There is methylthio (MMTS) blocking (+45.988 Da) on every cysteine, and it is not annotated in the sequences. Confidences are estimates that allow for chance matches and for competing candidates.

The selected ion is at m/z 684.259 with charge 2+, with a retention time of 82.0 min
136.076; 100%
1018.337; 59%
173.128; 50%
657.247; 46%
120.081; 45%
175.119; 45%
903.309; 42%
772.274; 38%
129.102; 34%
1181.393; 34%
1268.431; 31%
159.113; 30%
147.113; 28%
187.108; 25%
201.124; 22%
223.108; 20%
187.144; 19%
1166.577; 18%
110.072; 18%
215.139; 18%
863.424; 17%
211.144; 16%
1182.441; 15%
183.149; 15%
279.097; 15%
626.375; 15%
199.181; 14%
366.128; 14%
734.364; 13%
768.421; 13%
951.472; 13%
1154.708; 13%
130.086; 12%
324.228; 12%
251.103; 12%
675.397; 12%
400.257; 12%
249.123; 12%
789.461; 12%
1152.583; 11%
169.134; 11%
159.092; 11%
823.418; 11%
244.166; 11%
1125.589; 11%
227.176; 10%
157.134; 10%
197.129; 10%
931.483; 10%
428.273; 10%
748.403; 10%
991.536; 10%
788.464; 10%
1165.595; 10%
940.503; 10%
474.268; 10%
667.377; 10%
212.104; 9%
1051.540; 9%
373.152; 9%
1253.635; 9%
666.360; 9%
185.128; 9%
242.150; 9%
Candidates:
* VSYDMDGFCER (confidence 99%)
Elemental formula: C56H82N14O20S3
Bond coverage: 7 of 10
Protein match: Unconventional myosin-Ie (Myo1e, Q63356)
Protein's organism: Rattus norvegicus
Fragment assignments: y1 +R 175.119, y5 657.247, y6 +D 772.274, y7 +M 903.309, y8 +D 1018.337, y9 +Y 1181.393, y10 +S 1268.431, b2 +VS 187.108, a2 159.113, internal SY-CO 223.108, internal SY 251.103, internal YD 279.097, internal SYD 366.128, imm. F 120.081, imm. Y 136.076

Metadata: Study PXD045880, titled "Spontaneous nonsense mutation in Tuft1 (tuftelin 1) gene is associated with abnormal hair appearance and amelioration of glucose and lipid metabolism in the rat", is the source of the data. The sample comes from Rattus norvegicus. Conditions of this sample: strain: BXH6 recombinant inbred; material: liver; genotype: wild type. Proteins were subjected to digestion with trypsin. Recorded with HCD fragmentation (instrument: Orbitrap Exploris 480).